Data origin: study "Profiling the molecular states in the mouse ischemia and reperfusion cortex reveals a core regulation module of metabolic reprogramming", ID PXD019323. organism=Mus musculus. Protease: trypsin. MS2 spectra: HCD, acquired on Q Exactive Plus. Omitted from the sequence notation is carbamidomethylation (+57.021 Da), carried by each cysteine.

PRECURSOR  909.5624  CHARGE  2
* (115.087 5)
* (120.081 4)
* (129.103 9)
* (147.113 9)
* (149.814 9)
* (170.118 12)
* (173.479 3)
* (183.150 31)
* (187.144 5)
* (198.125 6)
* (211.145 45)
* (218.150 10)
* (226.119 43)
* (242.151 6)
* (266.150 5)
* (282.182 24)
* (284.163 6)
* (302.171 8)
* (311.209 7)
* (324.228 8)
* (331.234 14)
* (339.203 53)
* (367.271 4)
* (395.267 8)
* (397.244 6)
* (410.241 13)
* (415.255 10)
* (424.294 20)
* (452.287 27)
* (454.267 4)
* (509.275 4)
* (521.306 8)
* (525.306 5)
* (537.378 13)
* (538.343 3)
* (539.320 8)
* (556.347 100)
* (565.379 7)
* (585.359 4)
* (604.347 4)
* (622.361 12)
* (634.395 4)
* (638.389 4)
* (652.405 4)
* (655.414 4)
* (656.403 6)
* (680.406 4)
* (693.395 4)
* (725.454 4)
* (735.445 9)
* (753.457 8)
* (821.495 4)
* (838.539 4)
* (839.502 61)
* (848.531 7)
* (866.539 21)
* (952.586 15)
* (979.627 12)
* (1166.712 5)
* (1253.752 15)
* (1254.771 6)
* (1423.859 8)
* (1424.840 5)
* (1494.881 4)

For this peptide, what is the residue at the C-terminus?
Lysine [K].

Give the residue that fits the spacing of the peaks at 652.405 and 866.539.
The step is 214.134; lysine (K) with hydroxyisobutyrylation has residue mass 214.132 and matches it.

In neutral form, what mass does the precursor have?
1817.110 Da; that is (m/z − 1.00728) times 2.

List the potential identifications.
IPLAGLSK[hydroxyisobutyryl]LPSVPQIAK - fairly confident, 90%

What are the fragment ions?
y1-H2O: 129.10
y1: 147.11
a2: 183.15
internal PQ-CO: 198.13
b2: 211.15
y2: 218.15
internal PQ: 226.12
internal QI: 242.15
internal PSV-H2O: 266.15
internal PLA: 282.18
internal PSV: 284.16
internal SK[hydroxyisobutyryl]: 302.17
b3: 324.23
y3: 331.23
internal PQI: 339.20
a4: 367.27
b4: 395.27
internal LPSV: 397.24
internal PQIA: 410.24
internal LSK[hydroxyisobutyryl]: 415.26
a5: 424.29
b5: 452.29
internal PSVPQ: 509.28
a6: 537.38
y5-NH3: 539.32
y5: 556.35
b6: 565.38
internal PSVPQI: 622.36
b7-H2O: 634.40
y6-NH3: 638.39
b7: 652.41
y6: 655.41
b14-H2O(2+): 735.45
y8-H2O: 821.50
a8: 838.54
y8: 839.50
b8-H2O: 848.53
b8: 866.54
y9: 952.59
b9: 979.63
y10: 1166.71
y11: 1253.75
y13: 1423.86
y14: 1494.88